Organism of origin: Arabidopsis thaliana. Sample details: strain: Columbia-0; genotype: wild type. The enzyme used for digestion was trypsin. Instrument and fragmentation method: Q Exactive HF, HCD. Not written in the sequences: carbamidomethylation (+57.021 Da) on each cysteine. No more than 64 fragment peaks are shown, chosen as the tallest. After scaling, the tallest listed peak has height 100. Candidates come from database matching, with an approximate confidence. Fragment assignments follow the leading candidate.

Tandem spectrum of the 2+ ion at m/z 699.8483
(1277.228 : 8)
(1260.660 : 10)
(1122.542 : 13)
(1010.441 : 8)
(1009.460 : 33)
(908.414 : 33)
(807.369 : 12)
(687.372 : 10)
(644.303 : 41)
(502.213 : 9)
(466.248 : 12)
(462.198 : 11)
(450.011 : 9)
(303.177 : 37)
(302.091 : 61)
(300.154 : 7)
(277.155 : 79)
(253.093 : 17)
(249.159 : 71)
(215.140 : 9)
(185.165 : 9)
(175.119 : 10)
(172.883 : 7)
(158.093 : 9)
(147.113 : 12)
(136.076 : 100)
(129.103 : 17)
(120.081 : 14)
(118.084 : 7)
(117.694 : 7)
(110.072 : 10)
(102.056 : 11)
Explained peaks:
m/z 175.119: y1 +R
m/z 303.177: y2 +Q
m/z 644.303: y5 +PED
m/z 807.369: y6 +Y
m/z 908.414: y7 +T
m/z 1009.460: y8 +T
m/z 1122.542: y9 +I
m/z 277.155: b2 +LY
m/z 158.093: y1-NH3
m/z 249.159: a2
m/z 215.140: int IT
m/z 102.056: immonium E
m/z 136.076: immonium Y
Suggested sequence: LYITTYPEDQR
Match confidence: firm, 99%
Also possible: none found
Mods: none
Formula: C63H95N15O21
Backbone bonds with an ion: 7 of 10
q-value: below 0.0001
Order not shown by the fragments: L1-Y2, P7-D9